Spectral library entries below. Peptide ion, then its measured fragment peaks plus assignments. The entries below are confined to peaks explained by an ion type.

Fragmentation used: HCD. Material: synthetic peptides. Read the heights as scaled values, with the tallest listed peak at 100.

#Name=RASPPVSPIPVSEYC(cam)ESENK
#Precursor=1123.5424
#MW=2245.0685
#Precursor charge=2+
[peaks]
129.102 / 9 = y1-H2O
147.113 / 5 = y1
244.129 / 6 = y2-NH3
261.156 / 32 = y2
290.081 / 4 = internal-C(cam)E
315.177 / 21 = b3
372.188 / 5 = y3-H2O
390.199 / 6 = y3
477.231 / 25 = y4
576.266 / 5 = internal-PVSEY
580.360 / 14 = a6
606.273 / 9 = y5
608.352 / 29 = b6
667.387 / 5 = a7
678.357 / 4 = b7-NH3
695.386 / 29 = b7
766.305 / 20 = y6
877.524 / 50 = a9
905.522 / 100 = b9
929.366 / 14 = y7
1101.644 / 24 = b11
1114.538 / 21 = parent-H2O²⁺
1115.031 / 40 = parent-NH3²⁺
1145.432 / 14 = y9
1160.677 / 4 = a12
1188.673 / 11 = b12
1289.719 / 8 = a13
1317.718 / 21 = b13
1323.539 / 6 = y11-H2O
1324.533 / 7 = y11-NH3
1341.563 / 55 = y11
1452.793 / 5 = a14
1480.785 / 17 = b14
1551.711 / 10 = y13
1638.721 / 7 = y14
1640.799 / 4 = b15
1769.857 / 14 = b16
1856.892 / 6 = b17
1957.940 / 4 = a18
1985.933 / 9 = b18
Estimated confidence: 99%